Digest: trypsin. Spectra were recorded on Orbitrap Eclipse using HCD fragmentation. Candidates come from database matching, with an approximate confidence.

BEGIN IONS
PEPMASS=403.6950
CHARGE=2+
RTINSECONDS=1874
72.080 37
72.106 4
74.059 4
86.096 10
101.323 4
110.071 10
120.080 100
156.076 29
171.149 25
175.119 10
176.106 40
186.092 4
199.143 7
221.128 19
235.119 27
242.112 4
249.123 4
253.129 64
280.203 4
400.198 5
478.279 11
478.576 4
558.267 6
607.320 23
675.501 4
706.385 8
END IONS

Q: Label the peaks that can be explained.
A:
m/z 156.076: y1 +H
m/z 253.129: y2 +P
m/z 400.198: y3 +F
m/z 558.267: y5 +SA
m/z 249.123: b2 +FT
m/z 235.119: y2-H2O
m/z 221.128: a2
m/z 74.059: imm T
m/z 110.071: imm H
m/z 120.080: imm F

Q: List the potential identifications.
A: FTSAFPH, 0.95

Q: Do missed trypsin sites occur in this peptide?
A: None present.